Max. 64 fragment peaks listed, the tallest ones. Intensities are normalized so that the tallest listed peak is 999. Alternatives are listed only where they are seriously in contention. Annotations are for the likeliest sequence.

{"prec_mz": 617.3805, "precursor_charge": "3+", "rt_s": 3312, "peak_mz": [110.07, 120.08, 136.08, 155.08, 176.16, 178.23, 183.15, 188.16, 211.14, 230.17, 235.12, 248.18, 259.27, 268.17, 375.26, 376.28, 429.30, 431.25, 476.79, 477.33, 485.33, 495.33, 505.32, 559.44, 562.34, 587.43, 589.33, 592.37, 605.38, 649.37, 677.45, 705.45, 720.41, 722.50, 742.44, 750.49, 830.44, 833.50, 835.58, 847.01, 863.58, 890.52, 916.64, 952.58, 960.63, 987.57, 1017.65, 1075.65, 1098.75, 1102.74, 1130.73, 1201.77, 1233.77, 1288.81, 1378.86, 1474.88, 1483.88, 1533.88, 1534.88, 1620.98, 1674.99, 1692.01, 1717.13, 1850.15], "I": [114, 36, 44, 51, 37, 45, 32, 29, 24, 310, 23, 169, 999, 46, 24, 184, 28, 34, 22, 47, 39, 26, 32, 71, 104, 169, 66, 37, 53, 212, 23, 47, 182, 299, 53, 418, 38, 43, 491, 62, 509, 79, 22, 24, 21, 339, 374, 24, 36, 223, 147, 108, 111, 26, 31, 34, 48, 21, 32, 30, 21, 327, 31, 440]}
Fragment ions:
| m/z | ion |
|---|---|
| 136.08 | immonium Y |
| 155.08 | int PG |
| 183.15 | int LP-CO |
| 211.14 | int LP |
| 230.17 | intact tag |
| 268.17 | int LPG |
| 376.28 | y1 |
| 505.32 | y2 |
| 559.44 | a1 |
| 562.34 | y3 |
| 587.43 | b1 |
| 649.37 | y4 |
| 720.41 | y5 |
| 722.50 | a2 |
| 750.49 | b2 |
| 833.50 | y6 |
| 835.58 | a3 |
| 863.58 | b3 |
| 890.52 | y7 |
| 960.63 | b4 |
| 987.57 | y8 |
| 1017.65 | b5 |
| 1201.77 | b7 |
| 1288.81 | b8 |
| 1474.88 | b10 |
| 1850.15 | precursor |
Candidate: (+229.16)-K(+229.16)YLPGLASGEK(+229.16)
Reliability: secure, 99%
Modifications: a TMT 6/10/11-plex tag on the N-terminus, a TMT 6/10/11-plex tag on K1 and a TMT 6/10/11-plex tag on K11 | Theoretical neutral mass: 1849.1282 Da | Intensity explained: 59% | Bond coverage: 10 of 10 | Protein match: Probable acyl-CoA dehydrogenase (fadE, O32176) | Position in protein: 134-144 | Observed mass: 1849.120 Da

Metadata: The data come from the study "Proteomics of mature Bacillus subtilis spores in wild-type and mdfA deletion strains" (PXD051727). Organism: Bacillus subtilis PY79. The digestion used trypsin. Mass spectrometer used: Orbitrap Fusion.